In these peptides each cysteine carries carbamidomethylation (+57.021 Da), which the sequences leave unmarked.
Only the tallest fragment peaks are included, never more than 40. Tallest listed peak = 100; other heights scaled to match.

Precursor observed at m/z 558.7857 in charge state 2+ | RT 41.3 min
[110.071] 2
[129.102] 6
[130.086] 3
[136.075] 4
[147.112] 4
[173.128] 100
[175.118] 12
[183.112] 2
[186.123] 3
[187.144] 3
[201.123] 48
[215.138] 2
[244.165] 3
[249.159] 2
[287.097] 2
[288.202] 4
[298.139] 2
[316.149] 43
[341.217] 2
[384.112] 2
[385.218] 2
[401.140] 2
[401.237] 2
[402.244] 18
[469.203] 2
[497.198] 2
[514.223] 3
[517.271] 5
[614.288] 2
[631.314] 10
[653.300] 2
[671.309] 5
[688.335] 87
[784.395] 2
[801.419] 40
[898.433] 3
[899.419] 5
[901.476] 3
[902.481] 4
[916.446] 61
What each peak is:
- 175.118: y1
- 288.202: y2
- 402.244: y3
- 517.271: y4
- 631.314: y5
- 688.335: y6
- 801.419: y7
- 916.446: y8
- 201.123: b2
- 316.149: b3
- 385.218: y3-NH3
- 614.288: y5-NH3
- 671.309: y6-NH3
- 784.395: y7-NH3
- 898.433: y8-H2O
- 899.419: y8-NH3
- 183.112: b2-H2O
- 298.139: b3-H2O
- 173.128: a2
- 287.097: internal GND
- 401.140: internal GNDN
Proposed peptides: {"SLDIGNDNIR": "99%"}
Modifications: none
Precursor mass error: -0.2 ppm
Share of listed intensity explained: 90%
Backbone bonds with an ion: 8 of 9
Protein match: Collagen alpha-3(VI) chain (COL6A3, P12111)
Protein's organism: Homo sapiens
Observed mass: 1115.557 Da
Order not shown by the fragments: S1-L2

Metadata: The biological source of the sample is Homo sapiens. The sample: clinical group: histologically normal; time: adult; material: ovary; extract: basic reversed-phase peptide fractionation; method: basic reversed-phase fractionation, LTQ Orbitrap Elite; fraction: 22. Method used for fragmentation: HCD.